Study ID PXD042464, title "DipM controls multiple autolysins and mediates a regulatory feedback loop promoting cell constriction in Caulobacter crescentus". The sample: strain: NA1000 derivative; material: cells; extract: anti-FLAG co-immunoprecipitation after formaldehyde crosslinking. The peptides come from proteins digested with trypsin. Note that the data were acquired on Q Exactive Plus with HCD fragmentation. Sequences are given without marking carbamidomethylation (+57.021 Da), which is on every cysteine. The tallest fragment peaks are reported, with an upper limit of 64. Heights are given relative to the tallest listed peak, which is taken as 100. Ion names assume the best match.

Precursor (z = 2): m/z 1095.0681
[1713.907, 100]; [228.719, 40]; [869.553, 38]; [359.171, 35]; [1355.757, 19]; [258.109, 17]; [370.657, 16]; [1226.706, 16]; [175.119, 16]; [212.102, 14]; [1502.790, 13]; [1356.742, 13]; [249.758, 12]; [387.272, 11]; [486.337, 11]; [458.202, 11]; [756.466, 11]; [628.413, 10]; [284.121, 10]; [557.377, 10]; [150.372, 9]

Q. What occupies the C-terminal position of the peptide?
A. R = arginine.

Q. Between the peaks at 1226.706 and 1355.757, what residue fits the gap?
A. Gap: 129.051 | Match: glutamate (E) | Residue mass: 129.043

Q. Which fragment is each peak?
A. 175.119 -> y1, 212.102 -> int. PN, 258.109 -> b3, 359.171 -> int. PNF, 387.272 -> y3, 458.202 -> b5-H2O, 486.337 -> y4, 557.377 -> y5, 628.413 -> y6, 756.466 -> y7, 869.553 -> y8, 1226.706 -> y11, 1355.757 -> y12, 1713.907 -> y15

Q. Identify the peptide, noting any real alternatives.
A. EGAFAPNFEDEILQAAVVIR, probability 0.99

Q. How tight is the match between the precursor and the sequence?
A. The error is +2.4 ppm, given a calculated m/z of 1095.0655.

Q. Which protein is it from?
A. NAD(P) transhydrogenase subunit alpha part 1 (CCNA_03414, A0A0H3CC88), residues 349 to 368.

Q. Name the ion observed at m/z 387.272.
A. The annotation at m/z 387.272 is y3, which stands for the last 3 residues (VIR), charge 1+.